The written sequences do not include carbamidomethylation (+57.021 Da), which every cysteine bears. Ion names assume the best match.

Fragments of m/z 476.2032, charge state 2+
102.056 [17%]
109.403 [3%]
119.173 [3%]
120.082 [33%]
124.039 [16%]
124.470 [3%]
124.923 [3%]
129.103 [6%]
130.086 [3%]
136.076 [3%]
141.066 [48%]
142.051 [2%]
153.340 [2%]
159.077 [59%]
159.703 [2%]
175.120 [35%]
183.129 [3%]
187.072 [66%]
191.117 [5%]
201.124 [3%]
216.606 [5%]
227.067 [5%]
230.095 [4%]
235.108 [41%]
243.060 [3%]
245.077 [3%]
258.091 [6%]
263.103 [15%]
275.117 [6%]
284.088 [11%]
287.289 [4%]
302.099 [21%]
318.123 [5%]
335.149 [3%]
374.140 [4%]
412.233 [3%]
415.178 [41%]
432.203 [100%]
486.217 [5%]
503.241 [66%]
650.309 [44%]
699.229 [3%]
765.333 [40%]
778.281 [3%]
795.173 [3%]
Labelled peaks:
m/z 175.12: y1
m/z 335.15: y2
m/z 432.20: y3
m/z 503.24: y4
m/z 650.31: y5
m/z 765.33: y6
m/z 187.07: b2
m/z 302.10: b3
m/z 318.12: y2-NH3
m/z 415.18: y3-NH3
m/z 486.22: y4-NH3
m/z 284.09: b3-H2O
m/z 159.08: a2
m/z 227.07: int(ED-H2O)
m/z 230.10: int(PC-CO)
m/z 235.11: int(DF-CO)
m/z 245.08: int(ED)
m/z 258.09: int(PC)
m/z 263.10: int(DF)
m/z 102.06: imm. E
m/z 120.08: imm. F
Rank 1: GEDFAPCR
Reliability: secure
Lower-ranked matches: none in contention
Modified residues: only the fixed ones
Chemical formula: C39H58N12O14S
Error: +0.2 ppm
Matched intensity: 82%
Backbone bonds with an ion: 6 of 7
From protein: Cytochrome c oxidase subunit 12, mitochondrial (cox-13, Q1K8U2)
Observed mass: 950.392 Da
Stretches of unproven order: G1-E2

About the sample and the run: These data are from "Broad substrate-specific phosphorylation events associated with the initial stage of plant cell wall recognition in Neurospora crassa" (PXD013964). Sample origin: Neurospora crassa. Enzymatic digestion was performed using trypsin. Acquisition was done on Q Exactive.